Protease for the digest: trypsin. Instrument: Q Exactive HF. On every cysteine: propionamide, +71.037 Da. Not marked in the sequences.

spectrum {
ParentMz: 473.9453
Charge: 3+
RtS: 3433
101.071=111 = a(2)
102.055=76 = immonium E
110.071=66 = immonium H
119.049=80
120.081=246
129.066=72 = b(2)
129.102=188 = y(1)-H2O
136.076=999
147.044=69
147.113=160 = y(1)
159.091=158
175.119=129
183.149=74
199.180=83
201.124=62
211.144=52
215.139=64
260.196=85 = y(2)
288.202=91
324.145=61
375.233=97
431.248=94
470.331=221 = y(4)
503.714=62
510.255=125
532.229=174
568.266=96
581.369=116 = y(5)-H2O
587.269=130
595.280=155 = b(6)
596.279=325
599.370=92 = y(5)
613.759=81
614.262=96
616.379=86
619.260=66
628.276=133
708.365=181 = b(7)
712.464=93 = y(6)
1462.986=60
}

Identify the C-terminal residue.
That is lysine (K).

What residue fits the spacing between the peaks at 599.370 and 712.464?
The interval measures 113.094 and matches leucine or isoleucine (L/I), residue mass 113.084.

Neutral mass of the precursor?
Evaluating 3 × (m/z − 1.00728) gives 1418.814 Da.

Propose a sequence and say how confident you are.
  AGHSLELIEPLIK | 99%

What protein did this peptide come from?
Vitamin D3 receptor (VDR, Q28037), residues 302 to 314.

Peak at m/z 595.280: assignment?
You are looking at b(6) at m/z 595.280, which corresponds to the first 6 residues (AGHSLE), charge 1+.